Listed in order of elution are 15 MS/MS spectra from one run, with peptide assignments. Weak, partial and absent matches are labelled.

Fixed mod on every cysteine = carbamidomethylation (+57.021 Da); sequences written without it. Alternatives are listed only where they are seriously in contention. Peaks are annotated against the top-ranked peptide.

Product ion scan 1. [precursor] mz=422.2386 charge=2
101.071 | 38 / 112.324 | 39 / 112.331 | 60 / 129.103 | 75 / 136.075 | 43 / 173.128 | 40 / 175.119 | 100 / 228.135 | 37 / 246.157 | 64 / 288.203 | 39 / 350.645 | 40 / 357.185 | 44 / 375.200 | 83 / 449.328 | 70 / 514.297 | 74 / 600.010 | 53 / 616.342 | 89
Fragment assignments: Imm-Q 101.071, y1 175.119, b2 228.135, y2 246.157, y3-H2O 357.185, y3 375.200, y5 616.342
Peptide: LNQLEAR
Assignment confidence: 65%
Neutral mass: 842.463 Da

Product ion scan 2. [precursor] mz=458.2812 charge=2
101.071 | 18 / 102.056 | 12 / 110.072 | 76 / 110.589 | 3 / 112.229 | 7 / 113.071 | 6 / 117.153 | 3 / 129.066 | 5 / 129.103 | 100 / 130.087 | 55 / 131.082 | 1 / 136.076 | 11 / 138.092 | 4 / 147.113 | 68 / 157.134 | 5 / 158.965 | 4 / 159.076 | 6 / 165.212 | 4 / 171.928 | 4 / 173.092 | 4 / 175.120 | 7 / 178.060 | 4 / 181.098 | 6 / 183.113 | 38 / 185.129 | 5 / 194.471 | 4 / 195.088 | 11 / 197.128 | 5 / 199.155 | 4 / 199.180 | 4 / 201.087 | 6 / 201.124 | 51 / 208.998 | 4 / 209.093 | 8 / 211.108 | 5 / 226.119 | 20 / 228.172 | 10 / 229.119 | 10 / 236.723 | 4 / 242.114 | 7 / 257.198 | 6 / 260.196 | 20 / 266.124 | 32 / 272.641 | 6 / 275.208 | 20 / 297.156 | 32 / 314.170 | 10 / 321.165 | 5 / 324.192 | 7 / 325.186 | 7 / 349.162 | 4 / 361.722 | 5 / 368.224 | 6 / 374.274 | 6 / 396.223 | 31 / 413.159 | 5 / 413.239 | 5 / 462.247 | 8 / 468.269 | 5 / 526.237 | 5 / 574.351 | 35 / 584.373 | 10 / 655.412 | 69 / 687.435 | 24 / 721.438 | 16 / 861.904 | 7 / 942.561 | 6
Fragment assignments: a1 102.056, y1-H2O 129.103, y1-NH3 130.087, y1 147.113, a2 201.124, b2-H2O 211.108, b2 229.119, y2-H2O 257.198, y2 275.208, internal LAE 314.170, b3-H2O 324.192, y3 374.274, b4 413.239, y5 574.351, y6 687.435
Peptide: EVLAEVKK
Assignment confidence: 90%
Chemical formula: C41H74N10O13
Bonds covered: 6 of 7
Neutral mass: 914.548 Da
Order taken from the database: E1-V2

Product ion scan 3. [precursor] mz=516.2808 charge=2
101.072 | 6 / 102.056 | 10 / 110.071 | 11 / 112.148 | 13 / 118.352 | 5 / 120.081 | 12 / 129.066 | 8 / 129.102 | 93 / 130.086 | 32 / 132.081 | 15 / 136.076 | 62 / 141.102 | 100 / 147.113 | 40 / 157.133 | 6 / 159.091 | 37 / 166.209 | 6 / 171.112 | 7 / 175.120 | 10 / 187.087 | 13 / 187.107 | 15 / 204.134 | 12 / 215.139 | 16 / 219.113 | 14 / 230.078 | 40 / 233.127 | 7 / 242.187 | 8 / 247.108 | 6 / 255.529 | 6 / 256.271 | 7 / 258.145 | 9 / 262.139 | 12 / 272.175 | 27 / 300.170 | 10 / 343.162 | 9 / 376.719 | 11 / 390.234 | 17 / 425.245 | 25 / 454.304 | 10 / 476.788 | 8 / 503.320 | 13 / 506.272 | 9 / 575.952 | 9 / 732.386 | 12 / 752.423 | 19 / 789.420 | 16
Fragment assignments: y1-H2O 129.102, y1-NH3 130.086, y1 147.113, Imm-W 159.091, y2 262.139, a2 272.175, b2 300.170, internal NDL 343.162, y3 390.234, y4 503.320, y6 732.386
Peptide: LWNDLKDK
Assignment confidence: 80%
Neutral mass: 1030.547 Da

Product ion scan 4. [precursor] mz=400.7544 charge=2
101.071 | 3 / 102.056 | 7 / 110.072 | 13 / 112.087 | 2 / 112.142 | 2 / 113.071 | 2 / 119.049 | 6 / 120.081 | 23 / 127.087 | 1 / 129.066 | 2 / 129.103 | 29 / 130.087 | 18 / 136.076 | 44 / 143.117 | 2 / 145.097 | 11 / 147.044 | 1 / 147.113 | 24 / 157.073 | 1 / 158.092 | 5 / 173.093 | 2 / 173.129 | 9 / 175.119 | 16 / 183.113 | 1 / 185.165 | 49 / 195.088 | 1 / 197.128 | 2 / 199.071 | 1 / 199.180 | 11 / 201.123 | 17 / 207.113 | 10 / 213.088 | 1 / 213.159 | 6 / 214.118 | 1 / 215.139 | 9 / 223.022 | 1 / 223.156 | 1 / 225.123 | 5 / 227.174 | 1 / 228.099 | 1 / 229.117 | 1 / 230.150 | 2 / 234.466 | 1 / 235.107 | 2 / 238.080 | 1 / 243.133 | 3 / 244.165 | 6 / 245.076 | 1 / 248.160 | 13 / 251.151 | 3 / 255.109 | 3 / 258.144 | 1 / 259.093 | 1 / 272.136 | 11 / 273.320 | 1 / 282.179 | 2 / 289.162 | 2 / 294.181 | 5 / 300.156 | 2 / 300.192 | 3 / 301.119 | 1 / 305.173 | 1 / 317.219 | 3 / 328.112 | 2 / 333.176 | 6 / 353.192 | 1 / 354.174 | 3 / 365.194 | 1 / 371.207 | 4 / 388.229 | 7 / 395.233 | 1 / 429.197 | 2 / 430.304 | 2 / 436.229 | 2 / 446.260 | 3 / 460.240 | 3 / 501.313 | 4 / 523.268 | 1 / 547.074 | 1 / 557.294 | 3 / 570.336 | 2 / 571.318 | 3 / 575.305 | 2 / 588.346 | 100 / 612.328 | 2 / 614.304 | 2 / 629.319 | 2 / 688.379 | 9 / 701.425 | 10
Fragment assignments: Imm-R-NH3 112.087, y1-NH3 158.092, y1 175.119, a2 185.165, b2 213.159, y2-NH3 272.136, b3-H2O 282.179, y2 289.162, b3 300.192, y3-NH3 371.207, y3 388.229, y4 501.313, y5-H2O 570.336, y5-NH3 571.318, y5 588.346, y6 701.425
Peptide: VISLVNR
Assignment confidence: 98%
Chemical formula: C35H65N11O10
Bonds covered: 6 of 6
Neutral mass: 799.494 Da
Order taken from the database: none

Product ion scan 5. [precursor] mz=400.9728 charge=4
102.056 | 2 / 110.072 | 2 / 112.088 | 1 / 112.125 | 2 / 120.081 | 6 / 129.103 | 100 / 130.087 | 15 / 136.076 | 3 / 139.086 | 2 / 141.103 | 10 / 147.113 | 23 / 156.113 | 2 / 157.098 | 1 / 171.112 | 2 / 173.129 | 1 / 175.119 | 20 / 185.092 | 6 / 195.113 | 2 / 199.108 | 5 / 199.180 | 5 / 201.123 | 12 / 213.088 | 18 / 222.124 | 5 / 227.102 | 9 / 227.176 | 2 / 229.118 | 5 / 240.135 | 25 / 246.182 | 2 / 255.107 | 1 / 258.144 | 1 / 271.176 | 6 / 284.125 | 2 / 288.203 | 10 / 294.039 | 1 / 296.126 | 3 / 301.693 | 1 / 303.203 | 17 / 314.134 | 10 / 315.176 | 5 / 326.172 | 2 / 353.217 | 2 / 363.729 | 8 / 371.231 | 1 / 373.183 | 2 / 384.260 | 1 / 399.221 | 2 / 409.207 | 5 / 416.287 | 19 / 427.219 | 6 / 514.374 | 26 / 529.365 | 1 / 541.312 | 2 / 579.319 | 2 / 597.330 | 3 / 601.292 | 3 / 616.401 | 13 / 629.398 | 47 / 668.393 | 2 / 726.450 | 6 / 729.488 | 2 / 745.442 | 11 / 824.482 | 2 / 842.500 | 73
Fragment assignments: none made
Peptide: not identified
Neutral mass: 1599.862 Da
Some peaks fit a peptide that may have been co-isolated: VEKPESLLGVK, charge 3, m/z 400.24; its peaks: y1 147.113, b2 229.118, y2 246.182, y3 303.203, y4 416.287, y6 616.401, y7 745.442, y8 842.500

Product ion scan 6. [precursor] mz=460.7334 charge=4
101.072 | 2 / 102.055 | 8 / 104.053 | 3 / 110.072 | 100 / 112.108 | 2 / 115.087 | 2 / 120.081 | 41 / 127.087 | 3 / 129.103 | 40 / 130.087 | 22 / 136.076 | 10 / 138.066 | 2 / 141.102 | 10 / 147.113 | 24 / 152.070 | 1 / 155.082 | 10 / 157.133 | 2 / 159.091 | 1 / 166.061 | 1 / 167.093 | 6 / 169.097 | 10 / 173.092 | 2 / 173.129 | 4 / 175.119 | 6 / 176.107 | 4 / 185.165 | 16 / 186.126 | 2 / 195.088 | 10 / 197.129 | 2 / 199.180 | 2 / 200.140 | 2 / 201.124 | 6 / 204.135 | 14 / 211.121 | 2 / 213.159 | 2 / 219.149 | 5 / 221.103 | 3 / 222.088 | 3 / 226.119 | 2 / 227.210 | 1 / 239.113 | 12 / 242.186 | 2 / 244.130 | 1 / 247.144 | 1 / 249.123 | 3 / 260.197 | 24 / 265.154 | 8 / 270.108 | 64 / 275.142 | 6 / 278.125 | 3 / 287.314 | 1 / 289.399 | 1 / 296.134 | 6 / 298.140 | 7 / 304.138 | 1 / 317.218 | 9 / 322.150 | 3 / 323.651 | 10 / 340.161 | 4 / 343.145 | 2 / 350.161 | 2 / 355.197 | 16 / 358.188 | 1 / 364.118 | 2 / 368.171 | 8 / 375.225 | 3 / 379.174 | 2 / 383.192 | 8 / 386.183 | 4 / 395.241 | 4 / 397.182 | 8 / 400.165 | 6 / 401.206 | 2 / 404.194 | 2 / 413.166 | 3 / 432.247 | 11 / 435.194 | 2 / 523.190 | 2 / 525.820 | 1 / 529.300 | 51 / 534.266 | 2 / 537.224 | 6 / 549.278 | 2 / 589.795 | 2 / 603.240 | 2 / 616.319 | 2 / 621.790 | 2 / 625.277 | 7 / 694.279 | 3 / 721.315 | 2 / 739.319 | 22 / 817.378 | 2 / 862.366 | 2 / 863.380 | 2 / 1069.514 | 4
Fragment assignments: Imm-E 102.055, Imm-M 104.053, Imm-H 110.072, Imm-F 120.081, y1-H2O 129.103, y1-NH3 130.087, y1 147.113, a2 185.165, y2-H2O 186.126, y2 204.135, b2 213.159, internal GHT-H2O 278.125, internal GHT 296.134, internal PAE 298.140, y3 317.218, internal TM[Oxidation]D 364.118, internal FTH-H2O 368.171, internal FTH 386.183, y4 432.247, y12-CH4SO^2+ 589.795, y12^2+ 621.790, y7 817.378
Peptide: IVFTHPAEAGHTM[Oxidation]DIGK
Assignment confidence: 85%
Chemical formula: C81H126N22O25S
Bonds covered: 7 of 16
Neutral mass: 1838.904 Da
Order taken from the database: I1-V2, F3-H5, P6-G10, H11-M13

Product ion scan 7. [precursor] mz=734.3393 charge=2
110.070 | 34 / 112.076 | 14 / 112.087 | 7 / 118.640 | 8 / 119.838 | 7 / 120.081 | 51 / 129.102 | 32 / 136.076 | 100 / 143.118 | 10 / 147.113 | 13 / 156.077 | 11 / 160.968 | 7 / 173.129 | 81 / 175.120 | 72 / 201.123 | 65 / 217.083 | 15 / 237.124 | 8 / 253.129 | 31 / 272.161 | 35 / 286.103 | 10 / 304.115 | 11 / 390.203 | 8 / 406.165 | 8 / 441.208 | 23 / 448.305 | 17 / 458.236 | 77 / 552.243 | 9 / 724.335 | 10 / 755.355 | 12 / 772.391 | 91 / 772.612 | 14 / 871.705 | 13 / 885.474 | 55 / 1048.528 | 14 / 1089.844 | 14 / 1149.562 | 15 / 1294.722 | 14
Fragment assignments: none made
Peptide: no peptide assigned
Neutral mass: 1466.664 Da

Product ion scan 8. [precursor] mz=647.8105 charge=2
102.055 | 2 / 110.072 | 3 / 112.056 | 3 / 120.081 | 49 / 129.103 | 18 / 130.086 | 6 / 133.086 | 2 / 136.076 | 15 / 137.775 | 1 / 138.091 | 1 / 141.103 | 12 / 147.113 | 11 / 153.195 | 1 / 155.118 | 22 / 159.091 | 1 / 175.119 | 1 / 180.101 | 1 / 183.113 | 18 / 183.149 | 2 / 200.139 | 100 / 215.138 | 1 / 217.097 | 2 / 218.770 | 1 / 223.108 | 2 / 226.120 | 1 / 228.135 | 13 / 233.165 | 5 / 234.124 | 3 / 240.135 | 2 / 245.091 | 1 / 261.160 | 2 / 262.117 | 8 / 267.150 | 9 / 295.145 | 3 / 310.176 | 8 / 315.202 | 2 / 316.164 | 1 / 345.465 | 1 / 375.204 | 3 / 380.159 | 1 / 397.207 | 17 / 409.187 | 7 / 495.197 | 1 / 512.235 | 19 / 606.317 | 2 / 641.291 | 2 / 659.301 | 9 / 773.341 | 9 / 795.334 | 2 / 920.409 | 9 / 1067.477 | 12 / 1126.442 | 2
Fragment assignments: none made
Peptide: not identified
Neutral mass: 1293.606 Da

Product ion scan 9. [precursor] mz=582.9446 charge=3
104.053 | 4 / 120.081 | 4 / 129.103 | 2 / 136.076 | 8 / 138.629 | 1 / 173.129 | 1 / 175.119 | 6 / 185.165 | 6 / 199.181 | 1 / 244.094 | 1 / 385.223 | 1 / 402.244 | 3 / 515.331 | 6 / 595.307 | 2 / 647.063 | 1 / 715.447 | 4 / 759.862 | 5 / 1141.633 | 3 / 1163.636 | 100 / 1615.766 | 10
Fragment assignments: none made
Peptide: unknown
Neutral mass: 1745.812 Da

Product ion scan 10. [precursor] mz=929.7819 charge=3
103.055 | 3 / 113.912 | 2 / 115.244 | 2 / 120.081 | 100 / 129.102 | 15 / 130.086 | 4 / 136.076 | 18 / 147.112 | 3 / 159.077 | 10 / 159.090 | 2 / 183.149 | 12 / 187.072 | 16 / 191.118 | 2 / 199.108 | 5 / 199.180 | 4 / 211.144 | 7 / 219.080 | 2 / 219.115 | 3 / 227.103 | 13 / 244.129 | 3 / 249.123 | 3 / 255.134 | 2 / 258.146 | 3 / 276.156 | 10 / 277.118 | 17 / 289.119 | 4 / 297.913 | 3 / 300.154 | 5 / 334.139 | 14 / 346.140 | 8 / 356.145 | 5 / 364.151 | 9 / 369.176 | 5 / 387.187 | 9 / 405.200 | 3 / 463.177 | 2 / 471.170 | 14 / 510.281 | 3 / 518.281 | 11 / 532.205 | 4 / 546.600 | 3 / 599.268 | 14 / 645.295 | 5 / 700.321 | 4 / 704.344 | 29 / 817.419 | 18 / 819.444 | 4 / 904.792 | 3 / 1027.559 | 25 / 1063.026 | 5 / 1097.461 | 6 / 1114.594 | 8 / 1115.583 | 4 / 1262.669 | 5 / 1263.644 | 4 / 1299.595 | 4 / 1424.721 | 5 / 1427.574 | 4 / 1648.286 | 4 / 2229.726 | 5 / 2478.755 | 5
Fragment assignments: none made
Peptide: unknown
Neutral mass: 2786.324 Da
Some peaks fit a peptide that may have been co-isolated: DAFESLPEEDKTYFSPIIGELEEK, charge 3, m/z 929.45; its peaks: y1 147.112, b2 187.072, y2 276.156, b3 334.139, y3 405.200, y4 518.281, y6 704.344, y10 1114.594

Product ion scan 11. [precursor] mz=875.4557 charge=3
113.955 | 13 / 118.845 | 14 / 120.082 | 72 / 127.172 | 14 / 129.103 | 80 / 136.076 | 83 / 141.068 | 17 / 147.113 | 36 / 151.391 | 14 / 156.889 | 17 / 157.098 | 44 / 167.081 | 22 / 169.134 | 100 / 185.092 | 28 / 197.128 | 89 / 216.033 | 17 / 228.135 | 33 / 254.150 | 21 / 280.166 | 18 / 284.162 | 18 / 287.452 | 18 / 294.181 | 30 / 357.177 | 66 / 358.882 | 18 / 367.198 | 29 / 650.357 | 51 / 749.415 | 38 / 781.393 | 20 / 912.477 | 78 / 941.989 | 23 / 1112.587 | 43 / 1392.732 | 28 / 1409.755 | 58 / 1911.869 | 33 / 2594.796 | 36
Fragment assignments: none made
Peptide: unknown
Neutral mass: 2623.345 Da

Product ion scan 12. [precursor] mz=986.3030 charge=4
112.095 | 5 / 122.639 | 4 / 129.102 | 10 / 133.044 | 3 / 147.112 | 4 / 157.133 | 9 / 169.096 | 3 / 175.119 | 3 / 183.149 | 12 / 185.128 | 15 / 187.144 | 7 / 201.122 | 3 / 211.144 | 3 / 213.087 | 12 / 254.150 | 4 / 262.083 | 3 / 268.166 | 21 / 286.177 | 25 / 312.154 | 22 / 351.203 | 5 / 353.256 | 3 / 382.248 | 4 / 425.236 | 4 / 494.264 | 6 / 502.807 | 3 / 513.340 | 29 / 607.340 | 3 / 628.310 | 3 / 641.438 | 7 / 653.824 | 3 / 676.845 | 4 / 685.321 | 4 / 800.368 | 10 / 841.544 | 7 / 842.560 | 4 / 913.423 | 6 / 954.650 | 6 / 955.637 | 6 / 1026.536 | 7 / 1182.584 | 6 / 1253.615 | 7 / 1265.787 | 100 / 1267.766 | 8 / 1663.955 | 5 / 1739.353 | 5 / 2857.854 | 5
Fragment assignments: y1-H2O 129.102, Imm-C(cam) 133.044, y1 147.112, a2 157.133, internal AP 169.096, internal PI-CO 183.149, b2 185.128, internal IS 201.122, internal PI 211.144, internal PD 213.087, internal PGV 254.150, b3-H2O 268.166, b3 286.177, internal PDV 312.154, internal KPGV 382.248, y5 513.340, internal PIGTCV 628.310, y6 641.438, y8 841.544, y9 954.650, y12 1265.787
Peptide: ALTLGGGACEKPVNVIAPIGTCVGDLIPDVISLKPGVLK
Assignment confidence: 60%
Neutral mass: 3941.183 Da

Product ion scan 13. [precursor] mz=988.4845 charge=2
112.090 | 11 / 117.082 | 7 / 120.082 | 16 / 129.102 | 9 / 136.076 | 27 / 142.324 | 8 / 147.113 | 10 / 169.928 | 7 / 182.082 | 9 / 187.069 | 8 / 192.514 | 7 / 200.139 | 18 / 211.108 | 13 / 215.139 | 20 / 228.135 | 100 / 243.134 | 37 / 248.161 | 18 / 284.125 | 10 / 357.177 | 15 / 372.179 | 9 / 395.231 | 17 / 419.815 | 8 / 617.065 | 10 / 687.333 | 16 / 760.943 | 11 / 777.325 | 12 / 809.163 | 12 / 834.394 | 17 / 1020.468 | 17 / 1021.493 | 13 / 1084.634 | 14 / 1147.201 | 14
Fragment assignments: Imm-F 120.082, y1-H2O 129.102, Imm-Y 136.076, y1 147.113, a2 200.139, b2-NH3 211.108, internal LE-CO 215.139, b2 228.135, internal LE 243.134, y2 248.161, internal NLE 357.177, y3 395.231, y5 687.333, y6 834.394, y7 1020.468
Peptide: INLEMQNIWFEYFTK
Assignment confidence: 95%
Chemical formula: C94H134N20O25S
Bonds covered: 7 of 14
Neutral mass: 1974.954 Da
Order taken from the database: I1-N2, L3-I8, E11-Y12

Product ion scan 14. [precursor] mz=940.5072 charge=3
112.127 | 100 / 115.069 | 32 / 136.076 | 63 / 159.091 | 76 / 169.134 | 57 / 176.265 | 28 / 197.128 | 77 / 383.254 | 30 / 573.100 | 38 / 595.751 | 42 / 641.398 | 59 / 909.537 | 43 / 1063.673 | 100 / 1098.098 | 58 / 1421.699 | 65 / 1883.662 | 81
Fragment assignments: none made
Peptide: not identified
Neutral mass: 2818.500 Da

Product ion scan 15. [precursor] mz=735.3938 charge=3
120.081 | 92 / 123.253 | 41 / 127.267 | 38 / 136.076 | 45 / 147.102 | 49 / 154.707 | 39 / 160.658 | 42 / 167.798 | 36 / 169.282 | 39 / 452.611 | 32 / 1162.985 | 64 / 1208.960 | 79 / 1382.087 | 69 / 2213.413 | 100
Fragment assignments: none made
Peptide: not identified
Neutral mass: 2203.160 Da

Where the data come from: Experimental condition: organism: Treponema pedis; material: cell pellet. Protease for the digest: trypsin. These spectra were measured on Q Exactive.